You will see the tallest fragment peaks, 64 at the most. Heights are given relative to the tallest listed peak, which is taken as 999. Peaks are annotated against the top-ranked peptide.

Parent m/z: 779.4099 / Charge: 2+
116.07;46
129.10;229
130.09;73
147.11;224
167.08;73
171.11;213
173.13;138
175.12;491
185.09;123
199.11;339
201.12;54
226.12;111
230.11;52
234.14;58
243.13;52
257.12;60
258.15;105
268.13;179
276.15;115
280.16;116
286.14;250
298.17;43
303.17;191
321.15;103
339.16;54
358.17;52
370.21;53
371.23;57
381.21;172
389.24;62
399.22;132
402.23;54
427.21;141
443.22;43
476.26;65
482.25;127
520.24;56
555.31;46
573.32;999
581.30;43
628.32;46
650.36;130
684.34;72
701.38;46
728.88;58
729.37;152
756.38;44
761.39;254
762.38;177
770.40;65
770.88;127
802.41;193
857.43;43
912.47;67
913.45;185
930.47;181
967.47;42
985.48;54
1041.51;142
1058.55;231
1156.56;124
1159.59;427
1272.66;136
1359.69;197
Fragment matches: {"147.11": "y1", "276.15": "y2", "389.24": "y3", "476.26": "y4", "573.32": "y5", "701.38": "y6", "802.41": "y7", "930.47": "y8", "1058.55": "y9", "1159.59": "y10", "1272.66": "y11", "1359.69": "y12", "728.88": "y13(2+)", "199.11": "b2", "286.14": "b3", "399.22": "b4", "628.32": "b6", "756.38": "b7", "857.43": "b8", "985.48": "b9", "129.10": "y1-H2O", "130.09": "y1-NH3", "371.23": "y3-H2O", "555.31": "y5-H2O", "684.34": "y6-NH3", "912.47": "y8-H2O", "913.45": "y8-NH3", "1041.51": "y9-NH3", "268.13": "b3-H2O", "381.21": "b4-H2O", "482.25": "b5-H2O", "967.47": "b9-H2O", "171.11": "a2", "258.15": "a3", "770.40": "parent-H2O(2+)", "770.88": "parent-NH3(2+)", "167.08": "internal PS-H2O", "173.13": "internal SL-CO", "185.09": "internal PS", "201.12": "internal SL", "226.12": "internal QP", "230.11": "internal TQ", "243.13": "internal LE", "257.12": "internal QQ", "280.16": "internal PSL-H2O", "298.17": "internal PSL", "358.17": "internal TQQ", "427.21": "internal PSLE"}
First choice: TPSLTQQTQPSLEK (confidence 99%)
PTMs: none | Error: +0.4 ppm | Backbone bonds with an ion: 13 of 13 | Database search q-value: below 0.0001 | Protein match: Serine/threonine-protein kinase WNK2 (Wnk2, Q3UH66) | Protein's organism: Mus musculus | Order not fixed by the main ion series: none

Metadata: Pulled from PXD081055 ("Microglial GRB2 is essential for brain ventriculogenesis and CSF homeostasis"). The sample material stems from Mus musculus. Conditions of this sample: material: whole brain; genotype: microglia-specific Grb2 knockout (Cx3cr1-Cre Grb2 fl/fl); health: hydrocephalus. For digestion, trypsin was used. Note that the data were acquired on Q Exactive Plus with HCD fragmentation.